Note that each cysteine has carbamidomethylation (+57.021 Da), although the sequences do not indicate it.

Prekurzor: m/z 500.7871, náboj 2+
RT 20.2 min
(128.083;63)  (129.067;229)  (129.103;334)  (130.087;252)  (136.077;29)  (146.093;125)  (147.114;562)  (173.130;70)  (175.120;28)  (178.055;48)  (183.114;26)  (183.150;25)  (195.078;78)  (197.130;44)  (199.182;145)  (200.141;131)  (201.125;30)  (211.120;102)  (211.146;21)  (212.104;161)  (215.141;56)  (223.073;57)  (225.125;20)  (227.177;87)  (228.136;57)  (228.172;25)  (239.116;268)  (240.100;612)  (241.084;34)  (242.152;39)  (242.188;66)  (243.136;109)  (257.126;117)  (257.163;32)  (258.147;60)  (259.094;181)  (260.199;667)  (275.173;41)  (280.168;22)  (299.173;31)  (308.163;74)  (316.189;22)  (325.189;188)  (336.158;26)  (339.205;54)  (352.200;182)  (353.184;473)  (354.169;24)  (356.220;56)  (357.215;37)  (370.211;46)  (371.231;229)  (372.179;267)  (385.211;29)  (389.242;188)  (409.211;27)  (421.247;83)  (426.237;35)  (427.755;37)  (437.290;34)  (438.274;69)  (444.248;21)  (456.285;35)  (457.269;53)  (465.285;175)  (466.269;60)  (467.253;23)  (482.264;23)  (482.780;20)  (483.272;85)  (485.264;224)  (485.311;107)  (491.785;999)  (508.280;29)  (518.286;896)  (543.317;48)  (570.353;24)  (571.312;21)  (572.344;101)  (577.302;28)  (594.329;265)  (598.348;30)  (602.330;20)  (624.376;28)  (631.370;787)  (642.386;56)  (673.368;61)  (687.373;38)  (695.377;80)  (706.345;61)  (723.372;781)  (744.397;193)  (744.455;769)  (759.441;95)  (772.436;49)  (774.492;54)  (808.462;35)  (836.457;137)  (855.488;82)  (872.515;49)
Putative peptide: QQLIEEIK (confidence 99%)
Modifications: none
Molecular formula: C44H77N11O15
Monoisotopic mass: 999.5601 Da
Matched intensity: 74%
Backbone bonds with an ion: 7 of 7
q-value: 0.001
Neutral mass: 999.560 Da
Assignments: 129.10 = y1-H2O, 130.09 = y1-NH3, 147.11 = y1, 199.18 = internal-LI-CO, 215.14 = internal-IE-CO, 225.13 = internal-IE-H2O, 227.18 = internal-LI, 239.12 = b2-H2O, 240.10 = b2-NH3, 241.08 = internal-EE-H2O, 242.15 = internal-QL, 242.19 = y2-H2O, 243.14 = internal-IE, 257.13 = b2, 259.09 = internal-EE, 260.20 = y2, 316.19 = y5 2+, 352.20 = b3-H2O, 353.18 = b3-NH3, 354.17 = internal-IEE-H2O, 356.22 = internal-LIE, 370.21 = b3, 371.23 = y3-H2O, 372.18 = internal-IEE, 389.24 = y3, 427.76 = y7-H2O 2+, 465.29 = b4-H2O, 466.27 = b4-NH3, 485.26 = internal-LIEE, 491.79 = prec-H2O 2+, 518.29 = y4, 594.33 = b5-H2O, 631.37 = y5, 723.37 = b6-H2O, 744.46 = y6, 836.46 = b7-H2O, 855.49 = y7-NH3, 872.52 = y7

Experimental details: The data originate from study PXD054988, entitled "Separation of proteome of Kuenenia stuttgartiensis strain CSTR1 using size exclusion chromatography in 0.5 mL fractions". The sample comes from Candidatus Kuenenia stuttgartensis. Recorded for this sample: run type: fraction series; strain: CSTR1; material: cell extract; extract: size exclusion fraction F17 (0.5 mL); fraction: F17. Enzyme used for proteolysis: trypsin. Peptides were fragmented with HCD and the spectra were recorded on Orbitrap Fusion.